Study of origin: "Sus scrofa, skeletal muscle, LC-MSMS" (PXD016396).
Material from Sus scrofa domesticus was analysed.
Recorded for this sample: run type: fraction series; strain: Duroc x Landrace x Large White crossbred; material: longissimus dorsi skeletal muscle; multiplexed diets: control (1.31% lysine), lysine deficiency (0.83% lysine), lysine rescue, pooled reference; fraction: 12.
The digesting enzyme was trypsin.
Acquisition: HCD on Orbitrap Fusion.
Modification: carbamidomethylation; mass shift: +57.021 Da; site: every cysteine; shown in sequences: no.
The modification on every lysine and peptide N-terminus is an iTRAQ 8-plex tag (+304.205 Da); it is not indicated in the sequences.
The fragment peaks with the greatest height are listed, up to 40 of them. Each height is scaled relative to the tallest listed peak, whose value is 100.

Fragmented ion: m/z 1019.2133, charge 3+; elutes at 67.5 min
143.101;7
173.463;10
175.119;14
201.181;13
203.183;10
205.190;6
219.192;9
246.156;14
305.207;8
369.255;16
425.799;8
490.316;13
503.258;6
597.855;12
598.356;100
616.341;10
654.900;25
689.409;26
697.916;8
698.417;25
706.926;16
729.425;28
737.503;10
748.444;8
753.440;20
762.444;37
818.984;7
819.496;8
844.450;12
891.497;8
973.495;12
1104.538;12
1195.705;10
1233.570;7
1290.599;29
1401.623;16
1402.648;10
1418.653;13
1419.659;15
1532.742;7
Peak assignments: 175.12 = y1, 246.16 = y2, 369.26 = b1++, 425.80 = b2++, 490.32 = b3++, 503.26 = y4, 598.36 = b5++, 616.34 = y5, 654.90 = b6++, 689.41 = b7-H2O++, 698.42 = b7++, 729.43 = y6, 737.50 = b1, 753.44 = b8-H2O++, 762.44 = b8++, 818.98 = b9++, 844.45 = y7, 973.50 = y8, 1104.54 = y9, 1195.71 = b5, 1233.57 = y10, 1290.60 = y11, 1401.62 = y12-NH3, 1418.65 = y12, 1419.66 = y12 iso1
Matches:
#1 KLETDISQIQGEMEDIIQEAR picked at isotope +1, 90%
PTMs: only the fixed ones | Formula: C116[13C]14H220N34[15N]2O45S | Monoisotopic mass: 3053.6164 Da | Bond coverage: 18 of 20 | Observed mass: 3054.618 Da (M+1 peak) | Order not shown by the fragments: T4-D5, Q18-E19